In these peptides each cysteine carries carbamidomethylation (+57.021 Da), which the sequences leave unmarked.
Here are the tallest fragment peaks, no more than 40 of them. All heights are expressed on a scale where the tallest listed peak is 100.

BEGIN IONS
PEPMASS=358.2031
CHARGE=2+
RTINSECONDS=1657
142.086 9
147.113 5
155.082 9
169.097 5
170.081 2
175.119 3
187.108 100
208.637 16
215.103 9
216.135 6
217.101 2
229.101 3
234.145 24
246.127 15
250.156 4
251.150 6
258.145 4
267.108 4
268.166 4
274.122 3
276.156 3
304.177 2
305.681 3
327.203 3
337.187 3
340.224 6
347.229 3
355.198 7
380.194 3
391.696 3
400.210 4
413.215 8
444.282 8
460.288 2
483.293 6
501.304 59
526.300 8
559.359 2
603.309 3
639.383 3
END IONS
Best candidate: DVGPLSK
Chance of being right: 99%
Modified residues: none | Molecular formula: C31H54N8O11 | Matched intensity: 65% | Bond coverage: 5 of 6 | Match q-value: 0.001 | Order not shown by the fragments: D1-V2
Annotation: 147.11 [y1] | 155.08 [GP internal] | 187.11 [a2] | 215.10 [b2] | 216.14 [y2-18] | 234.15 [y2] | 268.17 [GPL internal] | 347.23 [y3] | 355.20 [GPLS internal] | 444.28 [y4] | 483.29 [y5-18] | 501.30 [y5]

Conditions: Sample from Mus musculus. Sample conditions: material: cerebrospinal fluid. The digest was prepared with trypsin. Mass spectrometer Q Exactive HF, fragmentation HCD.